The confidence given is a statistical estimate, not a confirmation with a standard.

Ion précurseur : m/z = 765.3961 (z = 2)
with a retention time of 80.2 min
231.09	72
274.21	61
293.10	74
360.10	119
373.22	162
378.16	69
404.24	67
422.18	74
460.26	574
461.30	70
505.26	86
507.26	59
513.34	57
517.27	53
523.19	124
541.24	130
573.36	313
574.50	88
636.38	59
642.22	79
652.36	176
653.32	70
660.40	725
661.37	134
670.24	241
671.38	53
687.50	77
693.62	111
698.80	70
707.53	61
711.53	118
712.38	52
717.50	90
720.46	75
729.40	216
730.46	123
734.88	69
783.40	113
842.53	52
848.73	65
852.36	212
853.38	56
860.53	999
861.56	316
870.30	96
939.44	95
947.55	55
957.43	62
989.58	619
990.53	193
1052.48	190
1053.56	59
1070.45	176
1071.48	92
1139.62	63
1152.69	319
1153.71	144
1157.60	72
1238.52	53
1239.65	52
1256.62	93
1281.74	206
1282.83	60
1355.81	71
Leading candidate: FTEYEISSLSVVR (near certain, 99%)
Modifications: none
Formula: C69H108N16O23
Error: +0.2 ppm
Source protein: DUF1410 domain-containing protein (mhp447, Q600K8)
Residues the ladder does not order: F1-T2
Interpreted peaks:
- 231.09: b2-H2O
- 274.21: y2
- 360.10: b3-H2O
- 373.22: y3
- 378.16: b3
- 460.26: y4
- 461.30: y4 13C
- 513.34: a4
- 523.19: b4-H2O
- 541.24: b4
- 573.36: y5
- 574.50: y5 13C
- 642.22: a5
- 652.36: b5-H2O
- 653.32: b5-H2O 13C
- 660.40: y6
- 661.37: y6 13C
- 670.24: b5
- 671.38: b5 13C
- 729.40: y7-H2O
- 783.40: b6
- 842.53: y8-H2O
- 852.36: b7-H2O
- 860.53: y8
- 861.56: y8 13C
- 870.30: b7
- 939.44: b8-H2O
- 957.43: b8
- 989.58: y9
- 990.53: y9 13C
- 1052.48: b9-H2O
- 1053.56: b9-H2O 13C
- 1070.45: b9
- 1071.48: b9 13C
- 1139.62: b10-H2O
- 1152.69: y10
- 1153.71: y10 13C
- 1157.60: b10
- 1238.52: b11-H2O
- 1256.62: b11
- 1281.74: y11
- 1282.83: y11 13C
- 1355.81: b12

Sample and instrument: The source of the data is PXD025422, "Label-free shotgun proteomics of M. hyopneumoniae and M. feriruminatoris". Species in the dataset: Mesomycoplasma hyopneumoniae 232 and Mycoplasma feriruminatoris. Whole-proteome label-free shotgun comparison of a slow-growing mycoplasma (M. hyopneumoniae) and a fast-growing one (M. feriruminatoris) to study proteome features linked to growth rate. Cells of each species were grown in their own medium, lysed with urea or SDS buffer, with two biological replicates per condition and species. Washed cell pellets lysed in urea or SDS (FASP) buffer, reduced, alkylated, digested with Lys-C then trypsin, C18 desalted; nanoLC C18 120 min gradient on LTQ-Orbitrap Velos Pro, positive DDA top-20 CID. The sample: strain: 232; material: cells; medium: Hayflick medium without glucose with 0.5% sodium pyruvate; time: 48 h growth. Proteins were cut into peptides with trypsin. The fragmentation method was CID, and the measurements were made on LTQ Orbitrap Velos. MS2 resolution: low (0.5 m/z tolerance).